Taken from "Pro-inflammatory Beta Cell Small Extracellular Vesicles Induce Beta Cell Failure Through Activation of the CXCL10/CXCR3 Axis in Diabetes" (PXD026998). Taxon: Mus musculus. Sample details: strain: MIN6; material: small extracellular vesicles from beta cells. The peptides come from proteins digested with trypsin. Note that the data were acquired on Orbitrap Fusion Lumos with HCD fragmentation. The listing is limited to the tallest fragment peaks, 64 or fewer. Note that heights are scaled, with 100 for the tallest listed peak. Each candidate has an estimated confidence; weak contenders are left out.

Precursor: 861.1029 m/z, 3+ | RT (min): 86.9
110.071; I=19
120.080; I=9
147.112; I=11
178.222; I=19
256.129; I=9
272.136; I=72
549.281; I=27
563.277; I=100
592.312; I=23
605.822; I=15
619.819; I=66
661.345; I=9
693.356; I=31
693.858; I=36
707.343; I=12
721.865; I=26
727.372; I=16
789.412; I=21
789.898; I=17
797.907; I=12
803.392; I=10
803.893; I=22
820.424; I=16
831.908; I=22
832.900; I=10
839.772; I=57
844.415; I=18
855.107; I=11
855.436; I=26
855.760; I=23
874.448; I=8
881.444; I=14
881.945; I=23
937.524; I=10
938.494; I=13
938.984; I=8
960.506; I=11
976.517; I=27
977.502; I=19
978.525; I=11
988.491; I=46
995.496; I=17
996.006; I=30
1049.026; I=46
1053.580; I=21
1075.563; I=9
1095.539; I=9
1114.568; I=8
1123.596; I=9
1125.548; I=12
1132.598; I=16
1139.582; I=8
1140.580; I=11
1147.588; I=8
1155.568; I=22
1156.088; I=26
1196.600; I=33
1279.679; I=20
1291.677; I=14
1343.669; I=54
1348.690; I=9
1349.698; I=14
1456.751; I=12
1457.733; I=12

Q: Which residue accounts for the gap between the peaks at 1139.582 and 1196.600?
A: That is a gap of 57.018, so it matches glycine (G) (residue mass 57.021).

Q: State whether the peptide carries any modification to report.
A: Yes, the following: deamidation on N2 and oxidation on M22.

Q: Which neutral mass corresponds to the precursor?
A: The calculation (m/z − 1.00728) × 3 returns 2580.287 Da.

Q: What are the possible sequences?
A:
#1 RN[Deamidated]GVGLEFNHLFGYGVLDAGAM[Oxidation]VK | near certain

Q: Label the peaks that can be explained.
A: b(10) 2+ 563.277, b(2) 272.136, b(11) 2+ 619.819, prec-CH4SO 3+ 839.772, y(13) 1343.669, y(19) 2+ 1049.026, b(9) 988.491, b(12) 2+ M+1 693.858, y(12) 1196.600, b(12) 2+ 693.356, b(18) 2+ M+1 996.006, y(10) 976.517, prec-NH3 3+ 855.436, b(13) 2+ 721.865, y(6) 592.312, b(16) 2+ M+1 881.945, b(15) 2+ 831.908, y(13)-CH4SO 1279.679, imm. H 110.071, b(18) 2+ 995.496, y(8) 820.424, y(12)-CH4SO 1132.598, b(7) 727.372, b(16) 2+ 881.444, y(14) 1456.751, b(10) 1125.548, y(7) 707.343, prec-H2O 3+ 855.107, y(11) M+1 1140.580, y(1) 147.112, b(14) 2+ 803.392, imm. F 120.080, y(11) 1139.582, b(8) 874.448

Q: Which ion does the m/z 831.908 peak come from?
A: Identity of m/z 831.908: b(15) 2+ - the first 15 residues (RNGVGLEFNHLFGYG), charge 2+.

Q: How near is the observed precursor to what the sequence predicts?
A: Taking 861.1004 as the calculated m/z, the error equals +2.9 ppm.